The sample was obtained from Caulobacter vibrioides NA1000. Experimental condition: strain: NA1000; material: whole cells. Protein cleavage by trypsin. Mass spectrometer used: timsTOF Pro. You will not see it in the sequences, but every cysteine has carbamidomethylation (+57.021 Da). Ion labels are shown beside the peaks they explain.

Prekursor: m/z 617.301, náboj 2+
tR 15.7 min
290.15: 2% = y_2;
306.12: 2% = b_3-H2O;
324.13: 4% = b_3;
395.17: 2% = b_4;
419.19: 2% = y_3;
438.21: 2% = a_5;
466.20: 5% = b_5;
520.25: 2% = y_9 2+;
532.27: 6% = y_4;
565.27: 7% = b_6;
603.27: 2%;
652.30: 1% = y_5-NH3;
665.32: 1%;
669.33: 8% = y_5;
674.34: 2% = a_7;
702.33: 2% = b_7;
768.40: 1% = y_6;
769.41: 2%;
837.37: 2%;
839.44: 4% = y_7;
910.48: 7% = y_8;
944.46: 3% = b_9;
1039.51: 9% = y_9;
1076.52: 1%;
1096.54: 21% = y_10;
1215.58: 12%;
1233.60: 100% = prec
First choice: HGEAAVHIEDR
Assignment confidence: 0.99
PTMs: none
Chemical formula: C51H80N18O18
Explained intensity: 90%
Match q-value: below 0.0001
Species: Caulobacter vibrioides